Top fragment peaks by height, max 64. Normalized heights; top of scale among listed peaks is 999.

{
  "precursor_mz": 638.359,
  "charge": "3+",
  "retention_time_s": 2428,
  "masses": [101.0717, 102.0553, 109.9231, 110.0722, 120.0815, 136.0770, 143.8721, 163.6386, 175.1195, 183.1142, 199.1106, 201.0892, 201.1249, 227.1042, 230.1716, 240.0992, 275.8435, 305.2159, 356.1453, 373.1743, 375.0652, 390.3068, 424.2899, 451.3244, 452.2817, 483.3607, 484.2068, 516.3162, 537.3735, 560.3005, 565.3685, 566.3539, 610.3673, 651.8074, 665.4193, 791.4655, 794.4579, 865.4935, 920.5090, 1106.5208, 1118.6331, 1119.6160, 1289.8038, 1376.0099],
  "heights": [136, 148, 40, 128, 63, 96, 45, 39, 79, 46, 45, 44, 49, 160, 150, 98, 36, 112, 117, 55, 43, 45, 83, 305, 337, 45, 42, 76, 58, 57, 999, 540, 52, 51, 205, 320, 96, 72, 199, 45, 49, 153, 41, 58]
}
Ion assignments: {"b2": 565.3685, "y2": 566.3539, "b1": 452.2817, "b4": 791.4655, "y1": 451.3244, "y3": 665.4193, "b5": 920.5090, "int PE": 227.1042, "b7": 1119.6160, "Imm-E": 102.0553, "Imm-Q": 101.0717, "int PEE": 356.1453, "cleaved tag": 305.2159, "y4": 794.4579, "a1": 424.2899, "y5": 865.4935, "Imm-F": 120.0815, "a2": 537.3735, "int PE-CO": 199.1106, "int AE": 201.0892, "int PEEQ": 484.2068}
Sequence: (tmtpro)-FLPEEQAEVDK(tmtpro)
Conf.: 0.99
Calculated monoisotopic mass: 1912.0439 Da
Share of listed intensity explained: 75%
Bond coverage: 9 of 10
Protein's organism: Mus musculus

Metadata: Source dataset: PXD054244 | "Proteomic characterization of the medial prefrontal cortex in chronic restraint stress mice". Organism(s): Mus musculus. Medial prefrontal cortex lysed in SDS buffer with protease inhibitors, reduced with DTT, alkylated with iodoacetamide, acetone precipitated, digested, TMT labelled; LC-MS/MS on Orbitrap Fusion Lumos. Sample conditions: material: medial prefrontal cortex. The protease here was trypsin. Spectra from Orbitrap Fusion Lumos.